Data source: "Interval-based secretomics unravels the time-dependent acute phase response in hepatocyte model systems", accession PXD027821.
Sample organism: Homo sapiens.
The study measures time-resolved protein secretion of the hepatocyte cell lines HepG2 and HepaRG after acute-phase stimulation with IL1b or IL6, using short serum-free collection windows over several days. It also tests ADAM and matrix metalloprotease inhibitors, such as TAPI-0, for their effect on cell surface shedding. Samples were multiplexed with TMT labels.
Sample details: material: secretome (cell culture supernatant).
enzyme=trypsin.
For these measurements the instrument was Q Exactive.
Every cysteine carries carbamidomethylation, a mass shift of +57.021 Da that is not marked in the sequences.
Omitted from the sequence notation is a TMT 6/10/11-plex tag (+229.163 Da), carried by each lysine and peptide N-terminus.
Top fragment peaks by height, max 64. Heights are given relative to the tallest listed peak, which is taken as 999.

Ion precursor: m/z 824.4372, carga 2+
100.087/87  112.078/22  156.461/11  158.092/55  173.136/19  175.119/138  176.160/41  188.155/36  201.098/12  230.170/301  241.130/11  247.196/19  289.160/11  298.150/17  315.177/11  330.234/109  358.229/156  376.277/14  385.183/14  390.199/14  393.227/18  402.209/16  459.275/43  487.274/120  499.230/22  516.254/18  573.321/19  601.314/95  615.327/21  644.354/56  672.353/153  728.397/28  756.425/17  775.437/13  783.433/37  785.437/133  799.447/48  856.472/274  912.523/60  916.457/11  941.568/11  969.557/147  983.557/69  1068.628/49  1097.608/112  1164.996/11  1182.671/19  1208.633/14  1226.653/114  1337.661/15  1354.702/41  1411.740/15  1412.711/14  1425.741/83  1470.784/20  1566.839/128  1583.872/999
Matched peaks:
158.092: y1-NH3
175.119: y1
230.170: whole tag
315.177: y3-CH4SO
330.234: a1
358.229: b1
402.209: y4-CH4SO
459.275: a2
487.274: b2
516.254: y5-CH4SO
573.321: a3
601.314: b3
644.354: a4
672.353: b4
785.437: b5
799.447: y8-CH4SO
856.472: b6
912.523: y9-CH4SO
941.568: a7
969.557: b7
1068.628: b8
1097.608: y11-CH4SO
1182.671: b9
1226.653: y12-CH4SO
Call: QENALAIVNSGM[+15.9949]R (99%)
Chemical formula: C65[13C]4H119N20[15N]O23S | Precursor mass error: -0.9 ppm | Bonds covered: 10 of 12 | Protein match: Aldehyde oxidase (AOX1, Q06278) | Protein positions: 434-446 | Protein's organism: Homo sapiens | Observed mass: 1646.860 Da